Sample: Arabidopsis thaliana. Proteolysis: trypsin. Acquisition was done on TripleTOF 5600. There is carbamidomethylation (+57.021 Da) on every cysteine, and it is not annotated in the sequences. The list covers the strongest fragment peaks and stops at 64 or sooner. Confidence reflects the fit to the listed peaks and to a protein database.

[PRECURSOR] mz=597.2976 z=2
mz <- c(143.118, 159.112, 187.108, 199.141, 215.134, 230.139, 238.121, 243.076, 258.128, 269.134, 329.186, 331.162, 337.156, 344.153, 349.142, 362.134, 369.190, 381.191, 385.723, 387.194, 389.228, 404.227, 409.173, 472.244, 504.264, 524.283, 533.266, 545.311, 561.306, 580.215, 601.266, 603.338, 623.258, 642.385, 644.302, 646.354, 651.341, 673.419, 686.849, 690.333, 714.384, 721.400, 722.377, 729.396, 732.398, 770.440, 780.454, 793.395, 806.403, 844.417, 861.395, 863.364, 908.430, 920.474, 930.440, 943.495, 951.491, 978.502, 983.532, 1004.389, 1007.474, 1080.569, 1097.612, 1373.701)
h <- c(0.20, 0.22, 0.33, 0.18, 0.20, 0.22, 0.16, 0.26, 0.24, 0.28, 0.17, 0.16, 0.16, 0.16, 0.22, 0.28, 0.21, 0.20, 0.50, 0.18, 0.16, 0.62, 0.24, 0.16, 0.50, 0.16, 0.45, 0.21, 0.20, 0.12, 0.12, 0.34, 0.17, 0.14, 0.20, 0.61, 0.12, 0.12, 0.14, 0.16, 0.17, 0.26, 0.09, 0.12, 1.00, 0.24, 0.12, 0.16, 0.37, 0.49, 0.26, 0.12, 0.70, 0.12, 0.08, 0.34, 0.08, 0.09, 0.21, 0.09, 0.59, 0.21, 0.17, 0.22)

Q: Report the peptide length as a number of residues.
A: 11 residues long.

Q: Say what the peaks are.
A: 404.227 [y4] | 533.266 [y5 +E] | 646.354 [y6 +I] | 793.395 [y7 +M[Oxidation]] | 908.430 [y8 +D] | 1007.474 [y9 +V] | 187.108 [b2 +SV] | 861.395 [b8] | 387.194 [y4-17] | 258.128 [y5-18(2+)] | 844.417 [y8-64] | 159.112 [a2]

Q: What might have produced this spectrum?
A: SVVDM[Oxidation]IEAASR, probability 0.99

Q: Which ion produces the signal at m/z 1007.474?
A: The peak at m/z 1007.474 is the ion y9, which here means the last 9 residues (VDMIEAASR), charge 1+.